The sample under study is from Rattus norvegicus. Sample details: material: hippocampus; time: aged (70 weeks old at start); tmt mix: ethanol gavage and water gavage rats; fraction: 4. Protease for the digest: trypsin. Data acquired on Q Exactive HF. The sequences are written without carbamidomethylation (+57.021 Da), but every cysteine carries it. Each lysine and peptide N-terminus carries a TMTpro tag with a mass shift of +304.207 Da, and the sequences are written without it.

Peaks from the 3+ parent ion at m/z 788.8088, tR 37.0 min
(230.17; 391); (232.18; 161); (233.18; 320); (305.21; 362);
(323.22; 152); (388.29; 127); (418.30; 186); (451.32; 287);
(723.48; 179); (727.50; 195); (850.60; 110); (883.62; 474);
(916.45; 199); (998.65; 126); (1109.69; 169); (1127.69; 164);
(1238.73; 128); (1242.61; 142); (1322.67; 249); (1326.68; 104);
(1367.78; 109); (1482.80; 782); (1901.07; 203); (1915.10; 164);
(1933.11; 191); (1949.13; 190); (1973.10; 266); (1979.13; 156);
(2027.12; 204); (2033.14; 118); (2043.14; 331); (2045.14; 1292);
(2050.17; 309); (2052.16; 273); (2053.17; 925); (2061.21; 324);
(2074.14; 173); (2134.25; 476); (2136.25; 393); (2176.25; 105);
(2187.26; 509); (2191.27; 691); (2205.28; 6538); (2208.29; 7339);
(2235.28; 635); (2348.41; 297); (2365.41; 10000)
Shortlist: {"LKEEEEDKK": "90%"}
Monoisotopic mass: 2363.4054 Da
Precursor error: -0.4 ppm
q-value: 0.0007
Protein: Calreticulin (Calr, P18418)
Protein positions: 367-375
Order taken from the database: none
What each peak is: y2 at 883.62, intact tag at 305.21, y1 at 451.32, b1 at 418.30, y4-H2O at 1109.69, y4 at 1127.69, y5-H2O at 1238.73, y3 at 998.65, b2 at 850.60, y6-H2O at 1367.78